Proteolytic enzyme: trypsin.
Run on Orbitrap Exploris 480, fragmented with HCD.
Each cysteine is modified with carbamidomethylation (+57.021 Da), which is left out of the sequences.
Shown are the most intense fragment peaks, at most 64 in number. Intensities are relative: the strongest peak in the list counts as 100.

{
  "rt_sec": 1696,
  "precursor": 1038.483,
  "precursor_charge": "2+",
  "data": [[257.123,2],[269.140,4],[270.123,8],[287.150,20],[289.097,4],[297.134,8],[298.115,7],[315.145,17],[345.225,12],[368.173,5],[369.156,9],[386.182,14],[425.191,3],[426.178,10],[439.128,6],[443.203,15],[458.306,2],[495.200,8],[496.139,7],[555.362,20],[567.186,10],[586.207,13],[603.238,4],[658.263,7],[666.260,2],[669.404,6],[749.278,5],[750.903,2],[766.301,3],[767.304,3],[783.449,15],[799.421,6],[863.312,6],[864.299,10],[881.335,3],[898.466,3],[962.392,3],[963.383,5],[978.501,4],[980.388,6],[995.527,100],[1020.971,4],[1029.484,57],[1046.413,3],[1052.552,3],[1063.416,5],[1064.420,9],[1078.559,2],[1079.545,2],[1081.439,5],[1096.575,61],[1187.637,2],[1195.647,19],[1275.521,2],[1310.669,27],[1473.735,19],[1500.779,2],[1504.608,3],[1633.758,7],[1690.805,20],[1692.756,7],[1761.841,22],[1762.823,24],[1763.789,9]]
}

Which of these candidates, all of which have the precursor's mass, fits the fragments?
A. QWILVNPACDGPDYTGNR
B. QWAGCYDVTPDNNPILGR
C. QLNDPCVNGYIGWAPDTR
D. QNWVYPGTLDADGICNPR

B, namely QWAGCYDVTPDNNPILGR.

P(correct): 99%
Identified fragments: a2 = 287.150, int AGC = 289.097, b2-H2O = 297.134, b2-NH3 = 298.115, b2 = 315.145, y3 = 345.225, b3-H2O = 368.173, b3-NH3 = 369.156, b3 = 386.182, b4-H2O = 425.191, b4-NH3 = 426.178, int CYD = 439.128, b4 = 443.203, y4 = 458.306, y5 = 555.362, b5-NH3 = 586.207, b5 = 603.238, y6 = 669.404, b6-NH3 = 749.278, b6 = 766.301, y7 = 783.449, b7-H2O = 863.312, b7-NH3 = 864.299, b7 = 881.335, y8 = 898.466, b8-H2O = 962.392, y9-NH3 = 978.501, b8 = 980.388, y9 = 995.527, parent-H2O++ = 1029.484, b9-NH3 = 1064.420, y10-H2O = 1078.559, y10-NH3 = 1079.545, b9 = 1081.439, y10 = 1096.575, y11 = 1195.647, b11-H2O = 1275.521, y12 = 1310.669, y13 = 1473.735, y14 = 1633.758, y15 = 1690.805, y16 = 1761.841